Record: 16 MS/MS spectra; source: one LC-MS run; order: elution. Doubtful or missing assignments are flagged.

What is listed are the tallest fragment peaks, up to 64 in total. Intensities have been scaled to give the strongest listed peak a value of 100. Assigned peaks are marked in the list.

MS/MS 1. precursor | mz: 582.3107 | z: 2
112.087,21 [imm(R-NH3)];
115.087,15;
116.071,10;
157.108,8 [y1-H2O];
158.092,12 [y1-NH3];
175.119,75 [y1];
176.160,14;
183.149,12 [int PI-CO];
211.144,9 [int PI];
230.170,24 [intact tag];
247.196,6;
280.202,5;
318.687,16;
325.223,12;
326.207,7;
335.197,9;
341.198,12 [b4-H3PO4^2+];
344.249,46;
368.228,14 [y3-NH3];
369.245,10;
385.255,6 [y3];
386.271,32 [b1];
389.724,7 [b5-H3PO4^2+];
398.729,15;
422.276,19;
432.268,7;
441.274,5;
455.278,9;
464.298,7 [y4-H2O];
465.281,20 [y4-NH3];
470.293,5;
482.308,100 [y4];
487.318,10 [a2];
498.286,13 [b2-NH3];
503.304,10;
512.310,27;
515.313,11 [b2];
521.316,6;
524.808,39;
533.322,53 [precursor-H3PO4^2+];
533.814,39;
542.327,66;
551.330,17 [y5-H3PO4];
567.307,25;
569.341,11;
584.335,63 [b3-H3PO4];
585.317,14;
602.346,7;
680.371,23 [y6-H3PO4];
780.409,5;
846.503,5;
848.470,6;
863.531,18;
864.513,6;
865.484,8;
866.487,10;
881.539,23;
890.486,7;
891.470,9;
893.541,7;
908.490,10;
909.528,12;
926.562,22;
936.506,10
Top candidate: [TMT6plex]-RES[Phospho]PPIR (almost certain, 99%)
Theoretical neutral mass: 1162.6063 Da
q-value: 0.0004

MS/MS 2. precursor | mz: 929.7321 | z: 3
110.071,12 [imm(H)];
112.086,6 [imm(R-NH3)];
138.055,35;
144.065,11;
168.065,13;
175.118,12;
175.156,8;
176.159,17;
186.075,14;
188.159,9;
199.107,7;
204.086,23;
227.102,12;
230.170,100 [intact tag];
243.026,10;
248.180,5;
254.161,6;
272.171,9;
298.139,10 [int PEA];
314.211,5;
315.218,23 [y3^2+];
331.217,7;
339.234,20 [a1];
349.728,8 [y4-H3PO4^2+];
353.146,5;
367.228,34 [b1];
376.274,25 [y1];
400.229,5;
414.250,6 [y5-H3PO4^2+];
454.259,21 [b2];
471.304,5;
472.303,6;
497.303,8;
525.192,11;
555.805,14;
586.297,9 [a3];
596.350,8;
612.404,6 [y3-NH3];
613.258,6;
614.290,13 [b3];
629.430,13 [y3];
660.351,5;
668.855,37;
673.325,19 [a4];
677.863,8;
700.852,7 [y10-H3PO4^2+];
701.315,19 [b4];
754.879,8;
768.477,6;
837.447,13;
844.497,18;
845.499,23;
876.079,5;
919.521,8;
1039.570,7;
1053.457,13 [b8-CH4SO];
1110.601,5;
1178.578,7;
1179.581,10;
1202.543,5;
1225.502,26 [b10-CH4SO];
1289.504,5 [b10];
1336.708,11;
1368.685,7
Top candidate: [TMT6plex]-HSC[Carbamidomethyl]SPM[Oxidation]GDGDPEAM[Oxidation]EES[Phospho]PRK[TMT6plex] (highly likely, 90%)
Theoretical neutral mass: 2786.1753 Da
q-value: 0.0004

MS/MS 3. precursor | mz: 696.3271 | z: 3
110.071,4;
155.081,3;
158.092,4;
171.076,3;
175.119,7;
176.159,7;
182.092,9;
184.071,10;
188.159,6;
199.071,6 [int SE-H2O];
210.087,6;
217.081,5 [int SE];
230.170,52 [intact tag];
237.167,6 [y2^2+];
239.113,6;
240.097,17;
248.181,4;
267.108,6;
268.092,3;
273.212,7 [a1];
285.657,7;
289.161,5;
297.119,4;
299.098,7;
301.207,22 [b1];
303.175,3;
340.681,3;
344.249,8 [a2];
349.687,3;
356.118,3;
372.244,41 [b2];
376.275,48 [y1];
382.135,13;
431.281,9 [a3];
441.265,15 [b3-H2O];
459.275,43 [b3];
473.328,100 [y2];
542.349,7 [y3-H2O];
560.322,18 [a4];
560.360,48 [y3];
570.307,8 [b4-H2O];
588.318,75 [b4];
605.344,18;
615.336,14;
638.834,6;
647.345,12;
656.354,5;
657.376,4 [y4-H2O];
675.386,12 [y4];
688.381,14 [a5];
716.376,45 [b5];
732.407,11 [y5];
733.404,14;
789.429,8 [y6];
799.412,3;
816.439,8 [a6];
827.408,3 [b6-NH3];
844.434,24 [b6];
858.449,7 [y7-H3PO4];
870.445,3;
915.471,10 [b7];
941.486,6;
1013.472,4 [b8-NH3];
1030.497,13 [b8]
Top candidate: [TMT6plex]-AASEQQADTS[Phospho]GGDSPK[TMT6plex] (more likely than not, 80%); [TMT6plex]-AASEQQADT[Phospho]SGGDSPK[TMT6plex] (less likely, 15%)
Localization is not certain.

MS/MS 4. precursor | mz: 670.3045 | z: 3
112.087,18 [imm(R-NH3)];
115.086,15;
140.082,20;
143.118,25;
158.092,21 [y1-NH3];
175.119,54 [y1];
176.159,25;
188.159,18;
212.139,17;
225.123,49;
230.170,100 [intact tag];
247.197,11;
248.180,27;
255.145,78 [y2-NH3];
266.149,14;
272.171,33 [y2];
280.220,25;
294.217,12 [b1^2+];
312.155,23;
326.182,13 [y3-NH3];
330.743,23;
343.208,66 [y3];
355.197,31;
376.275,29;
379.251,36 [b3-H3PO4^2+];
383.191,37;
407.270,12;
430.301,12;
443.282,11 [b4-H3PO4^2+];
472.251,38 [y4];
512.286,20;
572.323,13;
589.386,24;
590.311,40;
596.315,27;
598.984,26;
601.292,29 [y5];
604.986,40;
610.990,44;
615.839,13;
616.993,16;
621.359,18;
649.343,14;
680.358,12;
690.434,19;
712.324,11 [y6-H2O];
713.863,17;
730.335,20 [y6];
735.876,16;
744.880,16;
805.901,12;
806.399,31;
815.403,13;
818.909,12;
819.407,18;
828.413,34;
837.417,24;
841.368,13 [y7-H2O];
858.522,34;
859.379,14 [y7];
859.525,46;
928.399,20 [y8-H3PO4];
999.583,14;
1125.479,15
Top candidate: [TMT6plex]-K[TMT6plex]TS[Phospho]QS[Phospho]EEEEAPR (highly likely, 85%); [TMT6plex]-K[TMT6plex]T[Phospho]SQS[Phospho]EEEEAPR (less likely, 15%)
Localization is not certain.
Theoretical neutral mass: 2007.8957 Da

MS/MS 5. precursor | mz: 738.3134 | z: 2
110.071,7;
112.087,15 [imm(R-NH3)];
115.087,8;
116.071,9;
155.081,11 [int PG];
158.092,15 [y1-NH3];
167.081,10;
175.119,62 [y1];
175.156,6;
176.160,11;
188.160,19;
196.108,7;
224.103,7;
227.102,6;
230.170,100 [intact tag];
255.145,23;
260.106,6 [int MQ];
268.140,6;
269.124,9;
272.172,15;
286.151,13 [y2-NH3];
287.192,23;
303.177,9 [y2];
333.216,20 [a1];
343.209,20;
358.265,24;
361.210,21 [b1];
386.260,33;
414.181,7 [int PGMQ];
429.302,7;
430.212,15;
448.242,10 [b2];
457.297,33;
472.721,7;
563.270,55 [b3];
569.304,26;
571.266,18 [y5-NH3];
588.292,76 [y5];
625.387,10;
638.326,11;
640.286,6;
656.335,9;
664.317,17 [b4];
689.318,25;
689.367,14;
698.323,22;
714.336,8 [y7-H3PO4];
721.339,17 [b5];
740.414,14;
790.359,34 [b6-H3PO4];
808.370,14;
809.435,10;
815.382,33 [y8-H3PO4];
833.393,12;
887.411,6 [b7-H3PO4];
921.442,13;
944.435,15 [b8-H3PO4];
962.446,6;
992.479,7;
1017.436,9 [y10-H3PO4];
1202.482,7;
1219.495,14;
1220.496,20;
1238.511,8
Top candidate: [TMT6plex]-MSDTGS[Phospho]PGMQR (almost certain, 99%)
Theoretical neutral mass: 1474.6149 Da
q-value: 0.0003

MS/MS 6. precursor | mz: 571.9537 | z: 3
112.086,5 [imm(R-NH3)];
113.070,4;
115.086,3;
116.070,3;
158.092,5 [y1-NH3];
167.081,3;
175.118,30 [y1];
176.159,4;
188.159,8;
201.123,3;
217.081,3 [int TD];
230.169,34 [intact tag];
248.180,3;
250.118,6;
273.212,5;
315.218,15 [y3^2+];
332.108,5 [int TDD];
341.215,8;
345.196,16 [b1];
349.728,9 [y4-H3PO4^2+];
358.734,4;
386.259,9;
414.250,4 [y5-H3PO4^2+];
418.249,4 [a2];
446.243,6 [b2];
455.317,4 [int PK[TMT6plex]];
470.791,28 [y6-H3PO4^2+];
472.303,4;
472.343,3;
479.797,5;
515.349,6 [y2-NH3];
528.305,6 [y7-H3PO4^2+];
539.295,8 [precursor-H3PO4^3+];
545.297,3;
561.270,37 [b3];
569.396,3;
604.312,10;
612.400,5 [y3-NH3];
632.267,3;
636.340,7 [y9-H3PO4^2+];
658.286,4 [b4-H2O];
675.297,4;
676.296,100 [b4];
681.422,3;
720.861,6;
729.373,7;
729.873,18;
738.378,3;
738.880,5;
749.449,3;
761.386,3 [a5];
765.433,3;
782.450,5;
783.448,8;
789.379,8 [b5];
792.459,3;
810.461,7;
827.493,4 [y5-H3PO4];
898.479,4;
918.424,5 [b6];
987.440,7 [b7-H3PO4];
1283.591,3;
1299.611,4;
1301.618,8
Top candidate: [TMT6plex]-DTDDIES[Phospho]PK[TMT6plex]R (almost certain, 99%)
Theoretical neutral mass: 1712.8388 Da
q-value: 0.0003

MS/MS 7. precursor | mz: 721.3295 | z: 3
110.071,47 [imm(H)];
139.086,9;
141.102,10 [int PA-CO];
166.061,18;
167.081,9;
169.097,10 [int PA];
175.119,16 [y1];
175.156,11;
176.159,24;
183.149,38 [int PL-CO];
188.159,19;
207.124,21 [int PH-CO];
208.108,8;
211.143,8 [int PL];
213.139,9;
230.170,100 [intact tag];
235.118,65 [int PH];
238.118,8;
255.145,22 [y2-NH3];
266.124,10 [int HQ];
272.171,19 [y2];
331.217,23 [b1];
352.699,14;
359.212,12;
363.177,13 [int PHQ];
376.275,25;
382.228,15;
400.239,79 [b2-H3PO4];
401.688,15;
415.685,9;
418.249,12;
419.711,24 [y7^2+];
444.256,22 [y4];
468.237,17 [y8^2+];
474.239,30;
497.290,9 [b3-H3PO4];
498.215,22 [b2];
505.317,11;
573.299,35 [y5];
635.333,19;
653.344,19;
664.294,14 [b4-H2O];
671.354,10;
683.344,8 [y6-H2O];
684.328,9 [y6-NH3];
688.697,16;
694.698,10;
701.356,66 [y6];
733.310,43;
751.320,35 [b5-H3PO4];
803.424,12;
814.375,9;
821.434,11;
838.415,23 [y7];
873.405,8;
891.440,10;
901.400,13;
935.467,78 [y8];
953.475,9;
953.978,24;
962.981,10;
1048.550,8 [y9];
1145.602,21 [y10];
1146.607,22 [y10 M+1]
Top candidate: [TMT6plex]-TS[Phospho]PSS[Phospho]PAPLPHQEATPR (about even, 50%); [TMT6plex]-TS[Phospho]PS[Phospho]SPAPLPHQEATPR (about even, 40%)
Localization is not certain.

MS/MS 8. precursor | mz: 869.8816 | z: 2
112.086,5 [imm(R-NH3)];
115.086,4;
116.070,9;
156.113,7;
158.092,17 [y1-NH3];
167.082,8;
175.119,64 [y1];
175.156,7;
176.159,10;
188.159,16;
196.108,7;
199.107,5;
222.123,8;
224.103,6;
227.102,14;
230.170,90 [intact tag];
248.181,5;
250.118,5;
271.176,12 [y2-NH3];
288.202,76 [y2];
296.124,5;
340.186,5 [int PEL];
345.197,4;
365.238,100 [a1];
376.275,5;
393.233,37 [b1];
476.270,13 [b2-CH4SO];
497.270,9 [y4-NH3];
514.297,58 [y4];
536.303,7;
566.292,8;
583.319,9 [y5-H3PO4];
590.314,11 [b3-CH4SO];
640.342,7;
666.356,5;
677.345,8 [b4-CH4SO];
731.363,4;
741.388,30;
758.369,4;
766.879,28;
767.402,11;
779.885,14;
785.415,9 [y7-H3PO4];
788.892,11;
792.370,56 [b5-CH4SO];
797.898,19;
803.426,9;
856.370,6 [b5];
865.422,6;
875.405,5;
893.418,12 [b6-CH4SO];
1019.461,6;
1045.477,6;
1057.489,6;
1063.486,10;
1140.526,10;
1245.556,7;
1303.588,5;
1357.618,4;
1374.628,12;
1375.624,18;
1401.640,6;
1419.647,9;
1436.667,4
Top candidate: [TMT6plex]-YM[Oxidation]NSDTTS[Phospho]PELR (highly likely, 85%); [TMT6plex]-YM[Oxidation]NSDT[Phospho]TSPELR (less likely, 5%)
Localization is not certain.
Theoretical neutral mass: 1737.7484 Da

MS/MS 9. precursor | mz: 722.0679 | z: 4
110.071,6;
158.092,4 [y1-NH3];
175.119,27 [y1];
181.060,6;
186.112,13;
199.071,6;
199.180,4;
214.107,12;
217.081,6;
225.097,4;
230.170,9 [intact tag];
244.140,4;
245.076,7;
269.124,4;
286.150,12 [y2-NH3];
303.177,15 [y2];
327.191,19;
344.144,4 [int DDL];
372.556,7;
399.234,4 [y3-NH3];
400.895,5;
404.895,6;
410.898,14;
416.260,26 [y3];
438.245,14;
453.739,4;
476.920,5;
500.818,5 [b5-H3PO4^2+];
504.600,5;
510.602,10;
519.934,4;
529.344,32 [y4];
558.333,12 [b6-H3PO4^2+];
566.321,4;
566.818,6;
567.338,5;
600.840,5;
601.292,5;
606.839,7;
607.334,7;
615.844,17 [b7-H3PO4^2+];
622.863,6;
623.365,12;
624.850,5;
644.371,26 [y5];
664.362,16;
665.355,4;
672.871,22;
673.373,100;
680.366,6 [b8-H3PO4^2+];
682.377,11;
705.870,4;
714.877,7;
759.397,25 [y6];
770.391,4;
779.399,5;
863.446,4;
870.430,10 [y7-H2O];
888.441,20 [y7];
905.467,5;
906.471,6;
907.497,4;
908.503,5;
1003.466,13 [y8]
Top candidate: [TMT6plex]-RK[TMT6plex]TSS[Phospho]DDES[Phospho]EEDEDDLLQR (about even, 45%); [TMT6plex]-RK[TMT6plex]TS[Phospho]SDDES[Phospho]EEDEDDLLQR (less likely, 30%); [TMT6plex]-RK[TMT6plex]T[Phospho]SSDDES[Phospho]EEDEDDLLQR (less likely, 20%)
Localization is not certain.

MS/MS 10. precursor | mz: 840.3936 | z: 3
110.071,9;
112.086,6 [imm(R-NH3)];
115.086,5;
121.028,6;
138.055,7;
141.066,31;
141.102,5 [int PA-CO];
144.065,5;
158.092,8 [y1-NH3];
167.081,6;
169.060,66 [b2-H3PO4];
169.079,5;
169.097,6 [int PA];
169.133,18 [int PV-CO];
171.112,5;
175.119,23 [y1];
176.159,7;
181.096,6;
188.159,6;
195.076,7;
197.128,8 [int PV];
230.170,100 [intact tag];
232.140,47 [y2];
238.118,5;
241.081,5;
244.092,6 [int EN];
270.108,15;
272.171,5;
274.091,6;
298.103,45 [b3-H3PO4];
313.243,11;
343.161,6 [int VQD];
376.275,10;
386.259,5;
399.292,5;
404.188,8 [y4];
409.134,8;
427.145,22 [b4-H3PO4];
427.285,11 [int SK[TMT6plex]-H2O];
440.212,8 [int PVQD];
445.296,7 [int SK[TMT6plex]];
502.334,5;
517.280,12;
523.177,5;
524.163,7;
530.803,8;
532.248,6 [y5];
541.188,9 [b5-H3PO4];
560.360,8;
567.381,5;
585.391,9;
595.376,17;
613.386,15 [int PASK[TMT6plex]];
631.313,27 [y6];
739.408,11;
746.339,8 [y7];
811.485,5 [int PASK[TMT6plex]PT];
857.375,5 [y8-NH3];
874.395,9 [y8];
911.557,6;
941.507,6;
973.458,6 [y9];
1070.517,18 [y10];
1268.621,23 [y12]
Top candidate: [Acetyl]-S[Phospho]GEENPASK[TMT6plex]PTPVQDVQGDGR (almost certain, 99%)
Theoretical neutral mass: 2518.1540 Da
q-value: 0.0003

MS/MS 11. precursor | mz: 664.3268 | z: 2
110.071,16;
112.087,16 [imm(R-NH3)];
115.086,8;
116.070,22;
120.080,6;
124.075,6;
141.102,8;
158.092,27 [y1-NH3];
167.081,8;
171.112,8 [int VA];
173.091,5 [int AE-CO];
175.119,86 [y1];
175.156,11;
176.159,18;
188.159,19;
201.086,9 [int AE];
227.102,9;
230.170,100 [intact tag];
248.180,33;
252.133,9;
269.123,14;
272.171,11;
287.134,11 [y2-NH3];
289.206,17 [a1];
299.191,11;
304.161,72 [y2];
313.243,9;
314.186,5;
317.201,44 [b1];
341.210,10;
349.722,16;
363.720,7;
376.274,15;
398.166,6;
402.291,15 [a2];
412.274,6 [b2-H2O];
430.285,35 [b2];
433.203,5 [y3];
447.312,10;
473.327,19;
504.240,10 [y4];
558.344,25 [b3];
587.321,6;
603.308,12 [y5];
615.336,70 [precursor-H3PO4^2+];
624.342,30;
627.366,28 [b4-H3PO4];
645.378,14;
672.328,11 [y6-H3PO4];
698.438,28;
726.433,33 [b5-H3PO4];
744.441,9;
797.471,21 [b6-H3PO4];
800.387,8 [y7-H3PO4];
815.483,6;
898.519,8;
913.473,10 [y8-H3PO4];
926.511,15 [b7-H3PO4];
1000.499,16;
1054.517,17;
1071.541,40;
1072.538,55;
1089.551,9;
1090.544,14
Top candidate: [TMT6plex]-SLQS[Phospho]VAEER (almost certain, 99%)
Theoretical neutral mass: 1326.6384 Da
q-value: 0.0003

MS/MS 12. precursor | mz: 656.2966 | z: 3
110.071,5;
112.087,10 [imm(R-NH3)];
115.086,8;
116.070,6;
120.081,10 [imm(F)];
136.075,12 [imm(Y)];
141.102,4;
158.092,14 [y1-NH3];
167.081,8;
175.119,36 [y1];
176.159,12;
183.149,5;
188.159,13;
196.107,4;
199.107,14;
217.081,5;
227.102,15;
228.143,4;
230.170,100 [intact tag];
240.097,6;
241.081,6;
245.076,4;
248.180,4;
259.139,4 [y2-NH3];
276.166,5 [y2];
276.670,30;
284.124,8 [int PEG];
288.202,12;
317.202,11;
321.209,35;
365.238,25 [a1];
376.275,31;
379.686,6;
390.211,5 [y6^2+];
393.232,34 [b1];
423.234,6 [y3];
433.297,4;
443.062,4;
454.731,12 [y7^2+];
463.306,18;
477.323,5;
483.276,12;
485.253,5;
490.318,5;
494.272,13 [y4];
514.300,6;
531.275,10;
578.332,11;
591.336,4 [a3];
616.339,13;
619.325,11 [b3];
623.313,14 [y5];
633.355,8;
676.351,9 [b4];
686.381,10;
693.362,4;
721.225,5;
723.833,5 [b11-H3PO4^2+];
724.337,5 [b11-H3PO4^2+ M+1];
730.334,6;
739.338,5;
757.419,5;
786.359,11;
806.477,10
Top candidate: [TMT6plex]-YPEGS[Phospho]SEEREAFTR (about even, 50%); [TMT6plex]-YPEGSS[Phospho]EEREAFTR (about even, 45%)
Localization is not certain.

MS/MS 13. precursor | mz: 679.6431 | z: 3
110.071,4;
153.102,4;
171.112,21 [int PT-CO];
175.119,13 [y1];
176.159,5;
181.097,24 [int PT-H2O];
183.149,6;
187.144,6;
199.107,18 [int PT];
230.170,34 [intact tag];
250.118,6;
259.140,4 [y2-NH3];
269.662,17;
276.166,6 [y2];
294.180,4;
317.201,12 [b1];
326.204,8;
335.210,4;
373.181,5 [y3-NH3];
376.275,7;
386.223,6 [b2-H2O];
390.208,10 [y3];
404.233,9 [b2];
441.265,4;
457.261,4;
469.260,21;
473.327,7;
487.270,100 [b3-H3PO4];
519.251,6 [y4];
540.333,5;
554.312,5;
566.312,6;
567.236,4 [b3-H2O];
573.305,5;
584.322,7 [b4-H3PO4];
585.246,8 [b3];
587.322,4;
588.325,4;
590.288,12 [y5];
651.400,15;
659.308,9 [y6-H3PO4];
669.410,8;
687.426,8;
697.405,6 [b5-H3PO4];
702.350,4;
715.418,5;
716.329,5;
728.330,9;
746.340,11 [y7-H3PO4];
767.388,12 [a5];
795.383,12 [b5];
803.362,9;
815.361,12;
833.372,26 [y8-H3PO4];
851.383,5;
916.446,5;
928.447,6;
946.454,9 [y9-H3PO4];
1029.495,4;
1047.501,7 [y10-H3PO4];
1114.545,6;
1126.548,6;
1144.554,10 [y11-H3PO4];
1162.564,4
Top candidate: [TMT6plex]-SST[Phospho]PLPTISSS[Phospho]AENTR (more likely than not, 80%); [TMT6plex]-SST[Phospho]PLPTISS[Phospho]SAENTR (less likely, 10%)
Localization is not certain.

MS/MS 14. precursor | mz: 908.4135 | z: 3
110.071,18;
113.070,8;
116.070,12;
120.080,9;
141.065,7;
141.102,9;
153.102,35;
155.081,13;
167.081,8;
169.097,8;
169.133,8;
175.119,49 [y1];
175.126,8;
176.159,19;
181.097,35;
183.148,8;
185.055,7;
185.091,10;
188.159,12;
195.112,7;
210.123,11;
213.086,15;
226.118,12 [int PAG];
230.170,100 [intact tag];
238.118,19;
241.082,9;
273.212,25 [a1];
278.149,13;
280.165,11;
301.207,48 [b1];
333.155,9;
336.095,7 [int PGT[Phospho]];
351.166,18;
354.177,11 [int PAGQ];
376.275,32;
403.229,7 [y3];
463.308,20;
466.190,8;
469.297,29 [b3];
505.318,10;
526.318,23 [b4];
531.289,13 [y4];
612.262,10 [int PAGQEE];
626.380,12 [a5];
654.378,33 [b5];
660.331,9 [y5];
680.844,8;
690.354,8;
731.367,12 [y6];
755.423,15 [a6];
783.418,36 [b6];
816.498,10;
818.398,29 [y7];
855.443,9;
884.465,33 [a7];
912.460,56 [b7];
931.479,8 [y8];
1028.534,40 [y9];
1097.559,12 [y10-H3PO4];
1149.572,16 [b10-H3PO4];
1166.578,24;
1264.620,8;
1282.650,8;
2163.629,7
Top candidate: [TMT6plex]-APAGQEEPGT[Phospho]PPSS[Phospho]PLSAEQLDR (more likely than not, 80%); [TMT6plex]-APAGQEEPGTPPS[Phospho]S[Phospho]PLSAEQLDR (less likely, 10%); [TMT6plex]-APAGQEEPGT[Phospho]PPS[Phospho]SPLSAEQLDR (less likely, 5%)
Localization is not certain.

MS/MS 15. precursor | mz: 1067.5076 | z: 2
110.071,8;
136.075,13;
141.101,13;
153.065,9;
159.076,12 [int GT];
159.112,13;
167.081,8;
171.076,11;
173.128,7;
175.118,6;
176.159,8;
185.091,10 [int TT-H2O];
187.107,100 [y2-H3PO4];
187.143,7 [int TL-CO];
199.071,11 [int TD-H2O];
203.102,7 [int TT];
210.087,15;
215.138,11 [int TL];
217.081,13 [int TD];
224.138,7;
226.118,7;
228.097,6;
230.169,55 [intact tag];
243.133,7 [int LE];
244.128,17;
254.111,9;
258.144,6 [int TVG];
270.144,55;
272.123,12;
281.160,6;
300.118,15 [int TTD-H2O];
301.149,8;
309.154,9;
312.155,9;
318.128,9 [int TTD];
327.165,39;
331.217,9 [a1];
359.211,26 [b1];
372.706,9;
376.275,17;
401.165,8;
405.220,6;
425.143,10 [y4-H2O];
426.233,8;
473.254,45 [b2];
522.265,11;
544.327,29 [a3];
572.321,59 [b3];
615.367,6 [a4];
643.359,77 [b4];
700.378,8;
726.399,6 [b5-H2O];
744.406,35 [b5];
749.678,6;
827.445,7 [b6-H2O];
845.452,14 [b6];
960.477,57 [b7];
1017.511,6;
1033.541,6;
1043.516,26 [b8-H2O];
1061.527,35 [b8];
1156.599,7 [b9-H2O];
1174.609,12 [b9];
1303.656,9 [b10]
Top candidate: [TMT6plex]-ENVATTDTLESTTVGTS[Phospho]V (more likely than not, 70%); [TMT6plex]-ENVATTDTLES[Phospho]TTVGTSV (less likely, 10%); [TMT6plex]-ENVATTDTLESTT[Phospho]VGTSV (less likely, 5%); [TMT6plex]-ENVATTDTLEST[Phospho]TVGTSV (less likely, 5%)
Localization is not certain.

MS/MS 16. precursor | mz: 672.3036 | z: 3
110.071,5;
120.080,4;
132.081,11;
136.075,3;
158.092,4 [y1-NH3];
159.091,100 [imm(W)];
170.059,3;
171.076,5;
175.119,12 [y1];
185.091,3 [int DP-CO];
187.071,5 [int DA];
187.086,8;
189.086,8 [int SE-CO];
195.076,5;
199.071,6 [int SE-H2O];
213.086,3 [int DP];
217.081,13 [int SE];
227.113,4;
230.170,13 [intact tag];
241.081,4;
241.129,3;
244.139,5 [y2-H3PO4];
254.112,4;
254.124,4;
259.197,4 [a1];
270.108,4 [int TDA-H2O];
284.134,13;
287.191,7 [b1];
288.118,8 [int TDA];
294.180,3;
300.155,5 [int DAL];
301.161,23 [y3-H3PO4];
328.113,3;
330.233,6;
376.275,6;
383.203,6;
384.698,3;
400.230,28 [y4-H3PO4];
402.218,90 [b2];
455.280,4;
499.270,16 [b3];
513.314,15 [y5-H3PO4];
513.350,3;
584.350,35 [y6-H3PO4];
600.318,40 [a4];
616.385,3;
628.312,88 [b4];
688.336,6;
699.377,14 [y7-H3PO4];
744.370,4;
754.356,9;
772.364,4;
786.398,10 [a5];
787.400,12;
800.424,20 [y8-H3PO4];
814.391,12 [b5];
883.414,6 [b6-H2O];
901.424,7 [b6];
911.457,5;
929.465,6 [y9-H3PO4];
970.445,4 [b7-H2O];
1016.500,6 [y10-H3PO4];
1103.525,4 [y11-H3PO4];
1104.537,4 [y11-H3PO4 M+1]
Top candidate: [TMT6plex]-GDPEWSSETDALVGS[Phospho]R (almost certain, 99%)
Theoretical neutral mass: 2013.8884 Da
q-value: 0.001

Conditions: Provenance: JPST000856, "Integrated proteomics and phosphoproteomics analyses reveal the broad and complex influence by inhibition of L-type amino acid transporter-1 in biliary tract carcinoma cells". The biological material was derived from Homo sapiens. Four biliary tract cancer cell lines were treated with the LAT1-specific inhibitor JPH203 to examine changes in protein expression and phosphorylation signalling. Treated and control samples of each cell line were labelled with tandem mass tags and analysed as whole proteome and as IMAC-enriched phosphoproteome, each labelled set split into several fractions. Sample conditions: strain: KKU-100; material: biliary tract cancer cells; extract: IMAC phosphopeptide enrichment. Digestion of the proteins employed trypsin. The mass spectrometer used for acquisition was Q Exactive.